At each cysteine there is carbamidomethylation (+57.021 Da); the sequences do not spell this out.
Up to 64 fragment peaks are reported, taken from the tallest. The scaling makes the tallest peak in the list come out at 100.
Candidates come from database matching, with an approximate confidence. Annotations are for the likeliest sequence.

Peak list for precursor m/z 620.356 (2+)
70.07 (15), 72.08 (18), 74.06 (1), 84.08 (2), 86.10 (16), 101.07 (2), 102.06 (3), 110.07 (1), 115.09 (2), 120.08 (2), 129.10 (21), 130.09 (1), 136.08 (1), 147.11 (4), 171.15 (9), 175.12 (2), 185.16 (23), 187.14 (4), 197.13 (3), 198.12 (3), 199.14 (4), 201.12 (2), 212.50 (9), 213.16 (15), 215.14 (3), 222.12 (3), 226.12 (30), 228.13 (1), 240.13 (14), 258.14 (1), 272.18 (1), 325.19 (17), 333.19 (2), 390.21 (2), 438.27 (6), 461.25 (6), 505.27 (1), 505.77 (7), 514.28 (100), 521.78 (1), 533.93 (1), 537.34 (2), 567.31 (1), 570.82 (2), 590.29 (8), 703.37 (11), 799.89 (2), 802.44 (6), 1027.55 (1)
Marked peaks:
- y9(2+), 514.28
- internal-PQ, 226.12
- a2, 185.16
- imm. V, 72.08
- internal-PQV, 325.19
- imm. L/I, 86.10
- imm. P, 70.07
- b2, 213.16
- y6, 703.37
- y5, 590.29
- y9-NH3(2+), 505.77
- y7, 802.44
- b4, 438.27
- y4, 461.25
- internal-PQ-CO, 198.12
- imm. E, 102.06
- y3, 390.21
- y10(2+), 570.82
- b5, 537.34
- y1, 175.12
- imm. Q, 101.07
- y9, 1027.55
- internal-PQVIE, 567.31
- internal-QV, 228.13
- imm. T, 74.06
- y9-H2O(2+), 505.27
Possible peptides: {"VLPQVIEATNR": 0.99}
Calculated mass: 1238.6983 Da
Cleavages seen: 8 of 10
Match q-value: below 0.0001
Neutral mass: 1238.697 Da

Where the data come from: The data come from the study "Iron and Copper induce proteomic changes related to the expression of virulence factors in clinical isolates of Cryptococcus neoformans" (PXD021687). Organism of origin: Cryptococcus neoformans VNI. Conditions of this sample: strain: clinical isolate 2807 (VNI); material: cytoplasmic protein extract of yeast cells; medium: minimal medium. The protease here was trypsin. Measured on Q Exactive HF.